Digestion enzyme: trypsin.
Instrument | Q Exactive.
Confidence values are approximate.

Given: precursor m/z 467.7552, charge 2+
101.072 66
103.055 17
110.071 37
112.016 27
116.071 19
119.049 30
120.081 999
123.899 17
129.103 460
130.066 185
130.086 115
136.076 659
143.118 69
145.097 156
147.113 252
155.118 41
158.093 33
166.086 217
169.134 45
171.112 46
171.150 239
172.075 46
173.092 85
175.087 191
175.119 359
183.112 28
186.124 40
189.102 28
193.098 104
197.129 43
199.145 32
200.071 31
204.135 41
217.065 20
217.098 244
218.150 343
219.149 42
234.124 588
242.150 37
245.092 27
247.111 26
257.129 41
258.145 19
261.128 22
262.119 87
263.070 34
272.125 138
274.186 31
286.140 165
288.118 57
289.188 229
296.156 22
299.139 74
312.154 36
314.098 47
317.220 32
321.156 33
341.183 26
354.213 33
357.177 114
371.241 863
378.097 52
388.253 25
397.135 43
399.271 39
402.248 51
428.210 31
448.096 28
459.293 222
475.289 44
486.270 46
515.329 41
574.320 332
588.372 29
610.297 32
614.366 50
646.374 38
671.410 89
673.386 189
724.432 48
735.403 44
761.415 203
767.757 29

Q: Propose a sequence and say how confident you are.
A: NFVDGLAAK
Confidence: 99%
Lower-ranked matches: nothing close

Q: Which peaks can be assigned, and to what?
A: imm(F) = 120.081, y(1)-H2O = 129.103, y(1)-NH3 = 130.086, y(1) = 147.113, y(2) = 218.150, a(2) = 234.124, int GLA = 242.150, b(2)-NH3 = 245.092, b(2) = 262.119, int VDG = 272.125, int DGL = 286.140, y(3) = 289.188, int DGLA = 357.177, y(5) = 459.293, y(6) = 574.320, y(7) = 673.386